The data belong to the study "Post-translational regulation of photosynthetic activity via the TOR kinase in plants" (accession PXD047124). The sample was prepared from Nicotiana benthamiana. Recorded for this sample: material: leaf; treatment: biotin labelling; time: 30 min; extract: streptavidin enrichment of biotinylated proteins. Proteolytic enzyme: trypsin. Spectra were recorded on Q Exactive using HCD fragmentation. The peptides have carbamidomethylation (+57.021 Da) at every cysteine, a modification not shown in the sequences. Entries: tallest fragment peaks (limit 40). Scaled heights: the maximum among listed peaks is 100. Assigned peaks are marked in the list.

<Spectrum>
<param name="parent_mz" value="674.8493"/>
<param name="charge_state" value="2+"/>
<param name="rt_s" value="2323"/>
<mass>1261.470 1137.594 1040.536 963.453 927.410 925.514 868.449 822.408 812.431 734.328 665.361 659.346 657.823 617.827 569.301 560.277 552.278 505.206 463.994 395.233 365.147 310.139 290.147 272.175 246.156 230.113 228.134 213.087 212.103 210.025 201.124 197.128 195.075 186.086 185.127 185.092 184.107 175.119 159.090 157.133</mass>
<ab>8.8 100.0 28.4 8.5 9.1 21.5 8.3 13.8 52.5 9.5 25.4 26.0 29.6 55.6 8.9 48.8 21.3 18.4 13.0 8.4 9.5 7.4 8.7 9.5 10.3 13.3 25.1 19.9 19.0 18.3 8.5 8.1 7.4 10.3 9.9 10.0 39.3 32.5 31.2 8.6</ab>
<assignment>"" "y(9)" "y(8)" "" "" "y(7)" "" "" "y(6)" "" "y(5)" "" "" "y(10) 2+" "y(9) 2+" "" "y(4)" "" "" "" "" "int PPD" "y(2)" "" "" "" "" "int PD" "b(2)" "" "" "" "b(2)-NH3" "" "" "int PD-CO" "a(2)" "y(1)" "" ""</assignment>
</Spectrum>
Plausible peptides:
1) NPPDIFLYVDR (confident)
Calculated mass: 1347.6823 Da
Mass error: +1.3 ppm
Intensity explained: 56%
Precursor neutral mass: 1347.684 Da
Order not shown by the fragments: Y8-V9